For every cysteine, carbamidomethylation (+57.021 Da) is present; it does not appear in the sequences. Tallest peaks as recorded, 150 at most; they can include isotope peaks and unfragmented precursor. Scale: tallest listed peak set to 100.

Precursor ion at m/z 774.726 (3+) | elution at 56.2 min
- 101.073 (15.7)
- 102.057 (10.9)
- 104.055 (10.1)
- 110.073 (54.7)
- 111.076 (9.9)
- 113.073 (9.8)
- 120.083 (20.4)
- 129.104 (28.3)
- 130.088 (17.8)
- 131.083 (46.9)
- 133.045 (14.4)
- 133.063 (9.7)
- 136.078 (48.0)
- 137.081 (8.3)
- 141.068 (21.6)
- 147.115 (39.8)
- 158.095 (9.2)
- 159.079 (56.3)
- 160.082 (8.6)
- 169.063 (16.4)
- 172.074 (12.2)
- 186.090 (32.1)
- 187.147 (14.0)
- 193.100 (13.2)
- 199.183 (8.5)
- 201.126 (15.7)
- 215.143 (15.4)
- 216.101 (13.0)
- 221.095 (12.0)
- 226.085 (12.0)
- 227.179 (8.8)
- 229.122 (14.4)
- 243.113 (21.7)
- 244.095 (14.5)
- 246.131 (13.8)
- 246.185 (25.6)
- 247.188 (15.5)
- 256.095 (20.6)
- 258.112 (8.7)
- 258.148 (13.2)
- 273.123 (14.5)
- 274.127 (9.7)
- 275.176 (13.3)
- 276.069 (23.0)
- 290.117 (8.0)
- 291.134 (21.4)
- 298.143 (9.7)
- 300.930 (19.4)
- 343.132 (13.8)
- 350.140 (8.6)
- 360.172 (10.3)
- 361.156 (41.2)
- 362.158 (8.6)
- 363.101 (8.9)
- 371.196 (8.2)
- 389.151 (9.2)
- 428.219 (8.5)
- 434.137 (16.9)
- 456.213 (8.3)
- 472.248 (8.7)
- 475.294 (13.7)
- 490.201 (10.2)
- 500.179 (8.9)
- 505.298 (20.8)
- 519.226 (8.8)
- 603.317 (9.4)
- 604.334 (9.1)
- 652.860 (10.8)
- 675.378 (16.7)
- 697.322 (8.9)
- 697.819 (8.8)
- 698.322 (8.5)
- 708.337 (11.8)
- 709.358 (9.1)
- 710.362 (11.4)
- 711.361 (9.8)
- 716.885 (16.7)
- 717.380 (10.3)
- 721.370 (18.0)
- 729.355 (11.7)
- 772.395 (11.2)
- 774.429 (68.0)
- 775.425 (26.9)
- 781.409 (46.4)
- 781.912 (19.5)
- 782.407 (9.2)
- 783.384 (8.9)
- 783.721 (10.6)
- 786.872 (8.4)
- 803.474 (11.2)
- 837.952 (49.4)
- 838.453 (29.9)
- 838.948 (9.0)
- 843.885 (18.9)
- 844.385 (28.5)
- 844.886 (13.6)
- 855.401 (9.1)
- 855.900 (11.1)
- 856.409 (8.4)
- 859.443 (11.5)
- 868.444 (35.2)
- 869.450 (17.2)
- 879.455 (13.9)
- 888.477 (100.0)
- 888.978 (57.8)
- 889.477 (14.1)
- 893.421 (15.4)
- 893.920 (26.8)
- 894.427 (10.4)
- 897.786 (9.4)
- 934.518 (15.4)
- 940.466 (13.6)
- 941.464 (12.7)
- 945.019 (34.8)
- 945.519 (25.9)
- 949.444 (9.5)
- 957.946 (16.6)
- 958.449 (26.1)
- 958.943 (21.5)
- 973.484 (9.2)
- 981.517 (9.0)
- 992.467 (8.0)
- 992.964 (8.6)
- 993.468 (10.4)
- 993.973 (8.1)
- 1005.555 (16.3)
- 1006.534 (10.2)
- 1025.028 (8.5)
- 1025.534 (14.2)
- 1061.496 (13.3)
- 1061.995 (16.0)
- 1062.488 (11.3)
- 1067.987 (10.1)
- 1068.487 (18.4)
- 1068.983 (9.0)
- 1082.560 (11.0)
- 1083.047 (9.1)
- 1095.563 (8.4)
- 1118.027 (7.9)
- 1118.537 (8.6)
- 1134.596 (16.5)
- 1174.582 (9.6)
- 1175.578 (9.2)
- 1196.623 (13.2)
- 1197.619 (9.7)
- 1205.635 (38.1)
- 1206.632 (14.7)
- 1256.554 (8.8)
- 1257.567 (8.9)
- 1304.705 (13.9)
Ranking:
1. ASDCLTLEQVAEAMKAESIQK, probability 0.99
Mods: only the fixed ones | Elemental formula: C96H164N26O36S2 | Calculated monoisotopic mass: 2321.1243 Da | Explained intensity: 41% | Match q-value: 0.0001 | Residues whose order the peaks leave open: A1-S2, S18-I19
Peak labels:
ion	m/z
imm Q	101.07
imm E	102.06
imm M	104.06
y1-H2O	129.10
y1-NH3	130.09
a2	131.08
imm C(cam)	133.05
b2-H2O	141.07
y1	147.12
b2	159.08
b2 M+1	160.08
b3-H2O	256.10
y2-NH3	258.15
y2	275.18
int SDC	363.10
int LEQ	371.20
int DCL	389.15
int EQVA	428.22
b4	434.14
int TLEQ	472.25
y4	475.29
int DCLT	490.20
y11 2+	603.32
y5	604.33
y12 2+	652.86
y6	675.38
y13 2+	716.89
y13 2+ M+1	717.38
y14 2+	781.41
y14 2+ M+1	781.91
y14 2+ M+2	782.41
y7	803.47
y15 2+	837.95
y15 2+ M+1	838.45
y15 2+ M+2	838.95
y16 2+	888.48
y16 2+ M+1	888.98
y16 2+ M+2	889.48
y8	934.52
y17 2+	945.02
y17 2+ M+1	945.52
y9	1005.56
y18 2+	1025.03
y18 2+ M+1	1025.53
y19 2+	1082.56
y10	1134.60
y11	1205.64
y11 M+1	1206.63
y12	1304.71

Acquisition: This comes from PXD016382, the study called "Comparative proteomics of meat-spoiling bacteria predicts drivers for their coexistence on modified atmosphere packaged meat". Experimental condition: material: bacterial cells; medium: meat simulation medium; time: exponential growth phase. Peptides were generated by digestion with trypsin. Run on Q Exactive HF-X, fragmented with HCD.